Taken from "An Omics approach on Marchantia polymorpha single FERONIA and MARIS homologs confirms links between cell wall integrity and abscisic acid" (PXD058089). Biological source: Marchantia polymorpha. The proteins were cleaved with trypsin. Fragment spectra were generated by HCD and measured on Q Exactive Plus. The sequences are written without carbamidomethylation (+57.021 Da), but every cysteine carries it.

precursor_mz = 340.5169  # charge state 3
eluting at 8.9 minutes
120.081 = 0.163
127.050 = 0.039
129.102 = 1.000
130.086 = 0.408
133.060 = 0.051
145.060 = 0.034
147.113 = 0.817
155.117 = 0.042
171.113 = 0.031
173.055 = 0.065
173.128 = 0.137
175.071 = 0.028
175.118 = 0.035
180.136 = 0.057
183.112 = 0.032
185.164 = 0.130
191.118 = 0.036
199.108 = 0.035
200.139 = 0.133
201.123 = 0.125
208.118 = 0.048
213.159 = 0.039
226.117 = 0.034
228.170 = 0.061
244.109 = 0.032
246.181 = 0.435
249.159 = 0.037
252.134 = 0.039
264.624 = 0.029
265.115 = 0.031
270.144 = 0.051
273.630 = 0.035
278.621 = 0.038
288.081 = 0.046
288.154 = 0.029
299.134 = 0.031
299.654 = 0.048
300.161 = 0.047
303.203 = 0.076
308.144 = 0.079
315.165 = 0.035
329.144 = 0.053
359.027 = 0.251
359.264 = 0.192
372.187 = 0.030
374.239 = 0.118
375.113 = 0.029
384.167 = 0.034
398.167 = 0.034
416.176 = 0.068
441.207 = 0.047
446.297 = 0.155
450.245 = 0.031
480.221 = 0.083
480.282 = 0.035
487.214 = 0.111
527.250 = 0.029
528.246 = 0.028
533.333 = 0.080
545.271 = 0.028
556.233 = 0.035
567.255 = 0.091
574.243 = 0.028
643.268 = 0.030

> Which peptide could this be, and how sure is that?
#1 AKDGDSSLVK, 99%

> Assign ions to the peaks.
129.102 → y(1)-H2O
130.086 → y(1)-NH3
145.060 → internal DG-CO
147.113 → y(1)
173.055 → internal DG
173.128 → internal SL-CO
175.071 → internal SS
180.136 → y(3) 2+
183.112 → b(2)-NH3
185.164 → internal LV-CO
200.139 → b(2)
201.123 → internal SL
213.159 → internal LV
228.170 → y(2)-H2O
244.109 → b(5) 2+
246.181 → y(2)
270.144 → internal SSL-H2O
278.621 → b(6)-H2O 2+
288.081 → internal DGD
288.154 → internal SSL
315.165 → b(3)
359.264 → y(3)
372.187 → b(4)
375.113 → internal DGDS
416.176 → internal KDGD
446.297 → y(4)
487.214 → b(5)
533.333 → y(5)
556.233 → b(6)-H2O
574.243 → b(6)
643.268 → b(7)-H2O

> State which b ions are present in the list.
b2, b3, b4, b5 and b6.